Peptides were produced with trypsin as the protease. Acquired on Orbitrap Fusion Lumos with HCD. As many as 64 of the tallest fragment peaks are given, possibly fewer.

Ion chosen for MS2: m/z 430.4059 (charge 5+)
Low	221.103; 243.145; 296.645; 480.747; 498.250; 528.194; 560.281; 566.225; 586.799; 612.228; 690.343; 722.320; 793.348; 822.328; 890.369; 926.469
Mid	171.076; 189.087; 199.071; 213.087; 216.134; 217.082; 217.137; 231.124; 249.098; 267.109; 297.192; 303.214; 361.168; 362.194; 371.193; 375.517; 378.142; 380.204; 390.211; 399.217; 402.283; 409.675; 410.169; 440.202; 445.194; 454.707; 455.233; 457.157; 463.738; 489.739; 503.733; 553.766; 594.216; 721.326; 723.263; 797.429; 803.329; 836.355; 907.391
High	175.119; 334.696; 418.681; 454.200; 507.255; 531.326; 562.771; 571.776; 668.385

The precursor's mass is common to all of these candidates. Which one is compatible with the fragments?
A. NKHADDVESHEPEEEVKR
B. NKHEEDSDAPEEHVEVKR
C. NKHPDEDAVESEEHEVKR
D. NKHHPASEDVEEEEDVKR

Final answer: C, NKHPDEDAVESEEHEVKR. Compare the matched b and y ions: 6 for A, 6 for B, 22 for C and 5 for D.

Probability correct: 0.99
Fragment assignments: 175.119 is y1 | 303.214 is y2 | 402.283 is y3 | 531.326 is y4 | 668.385 is y5 | 334.696 is y5++ | 797.429 is y6 | 399.217 is y6++ | 926.469 is y7 | 463.738 is y7++ | 507.255 is y8++ | 571.776 is y9++ | 243.145 is b2 | 380.204 is b3 | 296.645 is b5++ | 721.326 is b6 | 361.168 is b6++ | 836.355 is b7 | 418.681 is b7++ | 907.391 is b8 | 454.200 is b8++ | 503.733 is b9++ | 390.211 is y6-H2O++ | 498.250 is y8-H2O++ | 562.771 is y9-H2O++ | 362.194 is b3-H2O | 409.675 is b7-H2O++ | 410.169 is b7-NH3++ | 890.369 is b8-NH3 | 445.194 is b8-H2O++ | 189.087 is internal-ES-CO | 199.071 is internal-ES-H2O | 213.087 is internal-PD | 217.082 is internal-ES | 249.098 is internal-EH-H2O | 267.109 is internal-EH | 457.157 is internal-PDED | 528.194 is internal-PDEDA